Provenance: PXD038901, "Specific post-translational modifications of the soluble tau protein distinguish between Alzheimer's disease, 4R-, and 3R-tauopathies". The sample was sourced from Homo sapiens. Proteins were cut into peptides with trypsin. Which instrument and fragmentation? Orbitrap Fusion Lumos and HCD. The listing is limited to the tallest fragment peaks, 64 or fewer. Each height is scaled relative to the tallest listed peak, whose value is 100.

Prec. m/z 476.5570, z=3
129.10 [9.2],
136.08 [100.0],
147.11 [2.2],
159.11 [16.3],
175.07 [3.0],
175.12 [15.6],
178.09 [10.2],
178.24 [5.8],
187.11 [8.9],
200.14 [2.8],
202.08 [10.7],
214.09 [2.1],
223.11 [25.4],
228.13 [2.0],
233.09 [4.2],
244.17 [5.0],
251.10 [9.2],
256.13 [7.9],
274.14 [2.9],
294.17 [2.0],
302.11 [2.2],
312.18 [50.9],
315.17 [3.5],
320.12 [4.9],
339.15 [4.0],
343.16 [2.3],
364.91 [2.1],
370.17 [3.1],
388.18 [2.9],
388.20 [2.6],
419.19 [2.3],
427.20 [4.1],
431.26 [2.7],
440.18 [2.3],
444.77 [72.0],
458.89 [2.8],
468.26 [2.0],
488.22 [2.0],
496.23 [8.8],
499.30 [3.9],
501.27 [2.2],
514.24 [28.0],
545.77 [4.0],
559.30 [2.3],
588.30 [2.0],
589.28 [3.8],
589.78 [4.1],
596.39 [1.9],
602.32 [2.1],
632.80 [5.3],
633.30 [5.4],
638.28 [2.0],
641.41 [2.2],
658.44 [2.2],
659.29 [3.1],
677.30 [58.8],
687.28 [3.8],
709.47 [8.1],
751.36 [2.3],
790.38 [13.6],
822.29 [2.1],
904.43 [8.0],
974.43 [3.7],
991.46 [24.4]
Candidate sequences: {"YSSVSNIYSDHR": "very high"}
Modified residues: none; Elemental formula: C61H90N18O22; Theoretical neutral mass: 1426.6477 Da; Mass error: +1.0 ppm; Matched intensity: 74%; Bond coverage: 11 of 11; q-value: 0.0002; Protein: Protein bassoon (BSN, Q9UPA5); Organism: Homo sapiens; Measured neutral mass: 1426.649 Da; Order taken from the database: none
Assigned peaks: 136.08 Imm-Y; 159.11 internal SV-CO; 175.07 internal SS; 175.12 y1; 187.11 internal SV; 200.14 internal NI-CO; 202.08 internal SN; 223.11 a2; 228.13 internal NI; 233.09 b2-H2O; 251.10 b2; 256.13 internal SSV-H2O; 274.14 internal SSV; 294.17 y2-H2O; 312.18 y2; 315.17 internal SNI; 320.12 b3-H2O; 339.15 y5 2+; 388.18 internal SVSN; 419.19 b4-H2O; 427.20 y3; 496.23 y8 2+; 514.24 y4; 545.77 y9 2+; 589.28 y10 2+; 589.78 y10 2+ iso1; 632.80 y11 2+; 633.30 y11 2+ iso1; 638.28 b6; 659.29 y5-H2O; 677.30 y5; 751.36 b7; 790.38 y6; 904.43 y7; 974.43 y8-NH3; 991.46 y8